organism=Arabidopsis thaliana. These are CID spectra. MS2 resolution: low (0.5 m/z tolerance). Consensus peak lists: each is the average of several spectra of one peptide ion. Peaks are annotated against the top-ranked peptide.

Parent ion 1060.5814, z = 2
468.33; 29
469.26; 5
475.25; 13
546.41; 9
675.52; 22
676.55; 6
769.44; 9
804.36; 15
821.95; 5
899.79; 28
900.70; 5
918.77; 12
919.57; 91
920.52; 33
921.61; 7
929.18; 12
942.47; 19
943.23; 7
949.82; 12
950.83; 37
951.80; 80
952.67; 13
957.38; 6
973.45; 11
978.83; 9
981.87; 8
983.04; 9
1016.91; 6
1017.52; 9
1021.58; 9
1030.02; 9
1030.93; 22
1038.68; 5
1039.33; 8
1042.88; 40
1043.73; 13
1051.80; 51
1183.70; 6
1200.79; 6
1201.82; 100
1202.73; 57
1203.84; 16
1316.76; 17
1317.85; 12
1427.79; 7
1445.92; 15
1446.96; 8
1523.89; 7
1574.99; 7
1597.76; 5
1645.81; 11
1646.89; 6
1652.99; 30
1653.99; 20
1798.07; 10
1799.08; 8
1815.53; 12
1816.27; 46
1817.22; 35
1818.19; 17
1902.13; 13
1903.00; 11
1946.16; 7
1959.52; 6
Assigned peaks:
y4	468.33
y7 +TAE	769.44
y8 +K[iTRAQ8plex]	1201.82
y9 +D	1316.76
y10 +E	1445.92
y11 +E	1574.99
y12 +A	1645.81
b3 +[iTRAQ8plex]-GLA	546.41
b4 +E	675.52
b6 +ED	919.57
b9 +K[iTRAQ8plex]TA	1523.89
b10 +E	1652.99
b13 +HGV	1946.16
y8-H2O	1183.70
y10-H2O	1427.79
precursor-H2O^2	1051.80
y4+i	469.26
b4+i	676.55
b6+i	920.52
y8+i	1202.73
y9+i	1317.85
y10+i	1446.96
y12+i	1646.89
b10+i	1653.99
Peptide call: [iTRAQ8plex]-GLAEEDK[iTRAQ8plex]TAEHGVR - confident, 99%
Modifications: an iTRAQ 8-plex tag on the N-terminus and an iTRAQ 8-plex tag on K7
Calculated mass: 2119.1483 Da
Explained intensity: 48%
Cleavages seen: 9 of 13
Organism: Arabidopsis thaliana